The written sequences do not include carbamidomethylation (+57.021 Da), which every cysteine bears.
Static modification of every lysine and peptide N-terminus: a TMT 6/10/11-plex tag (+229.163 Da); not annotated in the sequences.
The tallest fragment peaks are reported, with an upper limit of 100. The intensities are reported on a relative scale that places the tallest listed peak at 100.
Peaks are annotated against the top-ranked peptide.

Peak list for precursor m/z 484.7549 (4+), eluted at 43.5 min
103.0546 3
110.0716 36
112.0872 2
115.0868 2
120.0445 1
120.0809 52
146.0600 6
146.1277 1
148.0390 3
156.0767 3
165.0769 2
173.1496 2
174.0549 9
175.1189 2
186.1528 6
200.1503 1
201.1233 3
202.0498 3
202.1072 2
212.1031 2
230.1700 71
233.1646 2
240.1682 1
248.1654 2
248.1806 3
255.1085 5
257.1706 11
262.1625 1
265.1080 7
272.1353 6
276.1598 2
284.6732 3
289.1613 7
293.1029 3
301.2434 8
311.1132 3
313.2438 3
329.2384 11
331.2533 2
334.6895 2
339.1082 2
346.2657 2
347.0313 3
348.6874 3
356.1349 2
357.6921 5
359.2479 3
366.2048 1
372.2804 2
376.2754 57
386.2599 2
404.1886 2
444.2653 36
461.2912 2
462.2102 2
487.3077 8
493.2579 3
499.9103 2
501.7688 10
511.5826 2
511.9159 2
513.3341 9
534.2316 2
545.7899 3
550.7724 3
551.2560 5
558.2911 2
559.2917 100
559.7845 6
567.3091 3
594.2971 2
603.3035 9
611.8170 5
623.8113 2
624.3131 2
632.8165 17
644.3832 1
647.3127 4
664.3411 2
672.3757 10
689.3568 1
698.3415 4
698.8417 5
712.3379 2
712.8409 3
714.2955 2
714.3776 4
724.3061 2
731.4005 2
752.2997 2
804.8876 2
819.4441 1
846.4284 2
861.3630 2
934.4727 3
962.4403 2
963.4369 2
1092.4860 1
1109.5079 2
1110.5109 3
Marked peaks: 376.2754 is y1, 513.3341 is y2, 257.1706 is y2++, 731.4005 is y3, 366.2048 is y3++, 846.4284 is y4, 501.7688 is y5++, 632.8165 is y7++, 689.3568 is y8++, 329.2384 is b1, 444.2653 is b2, 559.2917 is b3, 672.3757 is b4, 819.4441 is b5, 934.4727 is b6, 545.7899 is b7++, 603.3035 is b8++, 712.3379 is b9++, 359.2479 is y1-NH3, 714.3776 is y3-NH3, 357.6921 is y3-NH3++, 493.2579 is y5-NH3++, 550.7724 is y6-NH3++, 623.8113 is y7-H2O++, 594.2971 is b8-H2O++, 301.2434 is a1, 644.3832 is a4, 272.1353 is internal-DR, 356.1349 is internal-W[+31.9898]H, 534.2316 is internal-FDRD, 110.0716 is immonium H, 112.0872 is immonium R-NH3, 120.0809 is immonium F, 230.1700 is whole tag, 624.3131 is y7-H2O++ isotope, 712.8409 is b9++ isotope
Matches:
- VDDLFDRDW[+31.9898]HK (prob. 0.90)
PTMs: dioxidation on W9; Formula: C81[13C]8H132N20[15N]2O26; Backbone bonds with an ion: 10 of 10; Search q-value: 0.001; Taxon: Mus musculus

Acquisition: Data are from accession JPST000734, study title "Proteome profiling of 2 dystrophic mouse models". Sample organism: Mus musculus. Cleavage enzyme: trypsin. Peptides were fragmented with HCD and the spectra were recorded on Q Exactive.